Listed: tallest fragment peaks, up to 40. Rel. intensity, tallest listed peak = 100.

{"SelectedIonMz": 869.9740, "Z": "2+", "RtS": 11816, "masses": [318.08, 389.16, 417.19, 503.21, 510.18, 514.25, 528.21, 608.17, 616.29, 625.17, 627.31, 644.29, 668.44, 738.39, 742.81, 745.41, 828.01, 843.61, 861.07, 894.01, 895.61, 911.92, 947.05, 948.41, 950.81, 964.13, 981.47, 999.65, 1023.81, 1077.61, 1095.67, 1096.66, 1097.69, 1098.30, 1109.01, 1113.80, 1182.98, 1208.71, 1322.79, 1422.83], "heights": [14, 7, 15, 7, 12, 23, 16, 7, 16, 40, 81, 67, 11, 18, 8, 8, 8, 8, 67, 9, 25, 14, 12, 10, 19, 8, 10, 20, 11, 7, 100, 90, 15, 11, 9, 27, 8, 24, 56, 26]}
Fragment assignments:
mz,ion
510.18,y4
625.17,y5 +D
738.39,y6 +I
1095.67,y9 +PFL
1208.71,y10 +L
1322.79,y11 +N
318.08,b3 +FGI
417.19,b4 +V
644.29,b6 +NL
608.17,y5-NH3
981.47,y8-NH3
1077.61,y9-H2O
514.25,b5-NH3
627.31,b6-NH3
389.16,a4
503.21,a5
616.29,a6
861.07,precursor-H2O++
Hits:
#1 FGIVNLPFLIDSFEK 99%
Mods: none | Error: -0.4 ppm | Intensity explained: 61% | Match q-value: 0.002 | Protein match: DctP9: TRAP dicarboxylate transporter periplasmic binding protein (dctP9, K0N7S3) | Species: Desulfobacula toluolica | Observed mass: 1737.933 Da | Residues the ladder does not order: F1-I3, P7-L9, S12-K15

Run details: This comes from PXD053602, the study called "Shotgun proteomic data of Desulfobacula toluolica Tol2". Sample: Desulfobacula toluolica Tol2. The sample: strain: Tol2; material: cells. The sample was digested using trypsin. Tandem mass spectra were obtained on Bruker Daltonics amaZon series. Fragment tolerance: 0.5 m/z.